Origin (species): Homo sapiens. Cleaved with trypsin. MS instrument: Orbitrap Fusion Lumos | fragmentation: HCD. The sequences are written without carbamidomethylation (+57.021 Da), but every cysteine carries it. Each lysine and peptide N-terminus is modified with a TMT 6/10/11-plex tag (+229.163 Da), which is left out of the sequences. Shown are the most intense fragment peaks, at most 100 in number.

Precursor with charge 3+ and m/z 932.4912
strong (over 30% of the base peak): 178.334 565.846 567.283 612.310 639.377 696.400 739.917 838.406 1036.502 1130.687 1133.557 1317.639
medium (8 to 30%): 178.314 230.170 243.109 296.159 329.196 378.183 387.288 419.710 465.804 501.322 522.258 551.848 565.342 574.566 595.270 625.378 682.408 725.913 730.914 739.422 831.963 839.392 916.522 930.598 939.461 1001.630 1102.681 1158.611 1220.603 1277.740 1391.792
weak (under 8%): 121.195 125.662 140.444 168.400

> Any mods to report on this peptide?
None.

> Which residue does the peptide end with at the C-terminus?
Arginine, i.e. R.

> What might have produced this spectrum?
1. KTLEAEFNSPSPPTPEPGEGPR (confidence 0.99)

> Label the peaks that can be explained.
567.283 [y11++]; 565.846 [b6++]; 612.310 [y6]; 696.400 [b8++]; 838.406 [y8]; 1133.557 [y11]; 1036.502 [y10]; 1317.639 [y13]; 739.917 [b9++]; 1130.687 [b6]; 639.377 [b7++]; 730.914 [b9-H2O++]; 230.170 [whole tag]; 1391.792 [b8]; 465.804 [b4++]; 501.322 [b5++]; 1220.603 [y12]; 930.598 [b4]; 329.196 [y3]; 1001.630 [b5]; 296.159 [internal PPT]; 522.258 [internal PPTPE]; 939.461 [y9]; 1102.681 [a6]; 831.963 [b11++]; 1277.740 [b7]; 419.710 [y8++]

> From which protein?
Shootin-1 (SHTN1, A0MZ66), residues 524 to 545.

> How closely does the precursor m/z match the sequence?
We calculate m/z 932.4920, so the error is -0.9 ppm.